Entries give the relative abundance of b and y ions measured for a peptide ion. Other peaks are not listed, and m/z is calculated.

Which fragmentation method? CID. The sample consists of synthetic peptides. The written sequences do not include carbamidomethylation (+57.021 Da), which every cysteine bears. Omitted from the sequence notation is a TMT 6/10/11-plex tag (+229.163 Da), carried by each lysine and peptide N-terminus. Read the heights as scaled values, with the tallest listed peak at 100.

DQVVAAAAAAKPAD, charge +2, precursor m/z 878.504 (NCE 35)
345.197(3) b1; 473.256(7) b2; 572.324(13) b3; 642.380(2) y12++; 659.393(6) y4; 671.393(13) b4;
706.409(2) y13++; 727.940(100) b11++; 730.430(9) y5; 742.430(13) b5; 776.467(3) b12++; 801.467(13) y6;
811.985(20) b13++; 813.467(23) b6; 872.504(1) y7; 884.504(5) b7; 943.541(6) y8; 955.541(10) b8;
1014.578(7) y9; 1026.578(6) b9; 1085.615(9) y10; 1097.615(5) b10; 1184.684(6) y11; 1283.752(2) y12;
1411.811(1) y13; 1454.873(1) b11

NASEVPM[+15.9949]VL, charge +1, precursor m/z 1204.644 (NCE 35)
415.250(3) b2; 475.258(3) y4; 502.282(6) b3; 631.325(44) b4; 730.393(100) b5; 827.446(2) b6;
974.481(5) b7; 1073.550(24) b8

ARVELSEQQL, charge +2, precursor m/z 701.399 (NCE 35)
260.160(1) y2; 399.755(2) b5++; 443.271(1) b6++; 457.308(2) b2; 507.793(20) b7++; 556.377(1) b3;
571.822(27) b8++; 604.294(1) y5; 635.851(100) b9++; 685.419(9) b4; 798.503(7) b5; 885.536(4) b6;
1014.578(16) b7; 1101.590(1) y9; 1142.637(20) b8

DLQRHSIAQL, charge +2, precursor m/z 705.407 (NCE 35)
345.197(30) b1; 440.254(3) b5++; 458.281(6) b2; 483.770(9) b6++; 533.312(6) y9++; 540.312(15) b7++;
575.830(24) b8++; 586.340(3) b3; 639.859(100) b9++; 668.373(12) y6; 742.441(6) b4; 824.474(6) y7;
952.532(6) y8; 1065.616(24) y9

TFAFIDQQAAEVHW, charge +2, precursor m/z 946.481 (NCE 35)
331.218(3) b1; 342.156(17) y2; 441.224(10) y3; 478.286(6) b2; 549.323(10) b3; 570.267(6) y4;
598.788(1) y10++; 641.304(7) y5; 672.323(2) y11++; 696.392(22) b4; 707.841(4) y12++; 712.341(5) y6;
781.375(6) y13++; 809.476(41) b5; 840.400(5) y7; 844.436(100) b13++; 924.503(81) b6; 968.458(8) y8;
1052.561(15) b7; 1083.485(8) y9; 1180.620(18) b8; 1196.569(6) y10; 1251.657(17) b9; 1322.694(15) b10;
1343.638(5) y11; 1414.675(3) y12; 1451.737(33) b11; 1550.805(55) b12; 1561.743(3) y13

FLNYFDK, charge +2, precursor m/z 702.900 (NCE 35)
376.276(92) y1; 377.239(50) b1; 490.323(24) b2; 491.303(21) y2; 514.784(2) y6++; 604.366(31) b3;
638.371(37) y3; 767.429(19) b4; 801.434(20) y4; 914.497(11) b5; 915.477(37) y5; 1028.561(30) y6;
1029.524(100) b6

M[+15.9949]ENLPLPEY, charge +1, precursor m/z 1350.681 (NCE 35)
408.177(1) y3; 506.248(4) b2; 618.313(4) y5; 620.291(15) b3; 731.397(2) y6; 733.375(70) b4;
830.428(7) b5; 943.512(100) b6; 1040.565(5) b7; 1169.607(53) b8

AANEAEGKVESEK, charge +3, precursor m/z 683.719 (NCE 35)
301.207(15) b1; 372.244(10) b2; 376.276(32) y1; 486.287(12) b3; 505.318(8) y2; 589.363(11) y6++;
592.350(41) y3; 615.330(100) b4; 617.874(86) y7++; 664.882(43) b9++; 686.367(6) b5; 717.914(34) y9++;
721.393(32) y4; 729.404(67) b10++; 772.920(9) b11++; 782.435(9) y10++; 815.410(43) b6; 820.461(23) y5;
837.441(44) b12++; 839.457(30) y11++; 872.431(5) b7; 874.975(49) y12++; 1229.689(1) b8; 1234.741(3) y7;
1363.783(1) y8; 1457.800(1) b10

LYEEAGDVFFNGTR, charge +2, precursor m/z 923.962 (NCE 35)
333.188(13) y3; 343.254(18) b1; 447.231(3) y4; 478.235(4) y8++; 506.318(15) b2; 542.265(1) y10++;
594.299(7) y5; 635.360(28) b3; 741.368(12) y6; 764.403(36) b4; 835.440(20) b5; 840.436(87) y7;
892.461(22) b6; 955.463(6) y8; 1007.488(100) b7; 1012.485(18) y9; 1083.522(29) y10; 1106.557(26) b8;
1212.564(22) y11; 1253.625(20) b9; 1341.607(16) y12; 1400.694(11) b10; 1504.670(34) y13; 1514.736(6) b11;
1571.758(2) b12; 1672.806(7) b13

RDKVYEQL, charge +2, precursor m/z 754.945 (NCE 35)
386.271(8) b1; 479.316(12) b4++; 501.298(42) b2; 504.800(8) y6++; 552.266(5) y4; 560.848(15) b5++;
625.369(100) b6++; 689.398(97) b7++; 858.556(1) b3; 957.625(3) b4; 1008.593(65) y6; 1120.688(4) b5;
1123.620(13) y7; 1249.730(6) b6